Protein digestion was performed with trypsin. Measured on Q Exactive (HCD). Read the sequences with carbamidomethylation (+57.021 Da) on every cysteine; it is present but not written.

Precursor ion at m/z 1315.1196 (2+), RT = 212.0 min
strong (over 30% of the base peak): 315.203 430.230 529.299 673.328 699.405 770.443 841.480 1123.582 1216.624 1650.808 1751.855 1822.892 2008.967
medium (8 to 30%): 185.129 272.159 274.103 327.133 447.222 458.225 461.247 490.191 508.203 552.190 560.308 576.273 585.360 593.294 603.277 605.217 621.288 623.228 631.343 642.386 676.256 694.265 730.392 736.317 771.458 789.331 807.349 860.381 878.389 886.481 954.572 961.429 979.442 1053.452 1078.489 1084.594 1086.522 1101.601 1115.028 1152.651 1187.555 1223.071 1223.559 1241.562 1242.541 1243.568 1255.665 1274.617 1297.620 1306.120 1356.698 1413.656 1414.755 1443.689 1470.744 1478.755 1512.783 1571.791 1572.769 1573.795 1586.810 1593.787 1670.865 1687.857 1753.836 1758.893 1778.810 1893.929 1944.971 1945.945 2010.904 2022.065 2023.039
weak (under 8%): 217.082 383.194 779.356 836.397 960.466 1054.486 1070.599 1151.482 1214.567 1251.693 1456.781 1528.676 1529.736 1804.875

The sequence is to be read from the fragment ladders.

Precursor m/z 1315.1196, charge 2+, neutral mass 2628.225 Da.

y-ion ladder, read starting at the C-terminus, from H2O plus a proton (19.018):
y ion 315.203: +296.185 = a gap, left open
y ion 430.230: +115.027 = D
y ion 529.299: +99.069 = V
y ion 642.386: +113.087 = L/I
y ion 699.405: +57.019 = G
y ion 770.443: +71.038 = A
y ion 841.480: +71.037 = A
y ion 954.572: +113.092 = L/I
y ion 1101.601: +147.029 = M(+15.99)
y ion 1216.624: +115.023 = D
y ion 1478.755: +262.131 = maybe V + Y; order not shown
y ion 1593.787: +115.032 = D
y ion 1650.808: +57.021 = G
y ion 1751.855: +101.047 = T
y ion 1822.892: +71.037 = A
y ion 1893.929: +71.037 = A
y ion 2008.967: +115.038 = possibly D
Spacing between the final y ion and MH+: 620.26 = a gap, left open

We read the b series from the N-terminus, starting from a proton (1.007):
b2 185.129: +184.122 = maybe A + L/I; order not shown
b3 272.159: +87.030 = S
b ion 458.225: +186.066 = maybe W, or A + D, or E + G; order not shown
b ion 621.288: +163.063 = Y
b ion 736.317: +115.029 = possibly D
b ion 807.349: +71.032 = A
b ion 878.389: +71.040 = A
b ion 979.442: +101.053 = T
b ion 1151.482: +172.040 = maybe D + G; order not shown

So far the sequence reads [gap 184.122]S[gap 186.066]Y[gap 115.029]AATGD[gap 262.131]DM(ox)LAAGLVD[gap 296.185], with masses in place of the unread parts. Mass does not tell L from I, so L stands for either.

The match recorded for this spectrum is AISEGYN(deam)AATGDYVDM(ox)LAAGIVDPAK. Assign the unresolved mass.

AI accounts for the 184.122 gap (calc. 184.121).
EG accounts for the 186.066 gap (calc. 186.064).
N(deam) accounts for the 115.029 gap (calc. 115.027).
YV accounts for the 262.131 gap (calc. 262.132).
PAK accounts for the 296.185 gap (calc. 296.185).
Whole peptide: calculated 2628.227 Da, measured 2628.225.

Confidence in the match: confident
Fragment ions: {"b2": 185.129, "internal SE": 217.082, "b3": 272.159, "internal SEG": 274.103, "y3": 315.203, "b4-H2O": 383.194, "y4": 430.230, "b5": 458.225, "y5": 529.299, "a6": 593.294, "b6-H2O": 603.277, "b6": 621.288, "y6": 642.386, "y7": 699.405, "b7": 736.317, "y8": 770.443, "a8": 779.356, "b8": 807.349, "y9": 841.480, "b9-H2O": 860.381, "b9": 878.389, "y10": 954.572, "b10-H2O": 961.429, "b10": 979.442, "y21²⁺": 1086.522, "y11": 1101.601, "y22²⁺": 1115.028, "b12": 1151.482, "y12": 1216.624, "y24²⁺": 1223.071, "y13-CH4SO": 1251.693, "prec-H2O²⁺": 1306.120, "y14-CH4SO": 1414.755, "y14": 1478.755, "y16-CH4SO": 1586.810, "y15": 1593.787, "y16": 1650.808, "y17-CH4SO": 1687.857, "y17": 1751.855, "y18-CH4SO": 1758.893, "y18-H2O": 1804.875, "y18": 1822.892, "y19": 1893.929, "y20": 2008.967}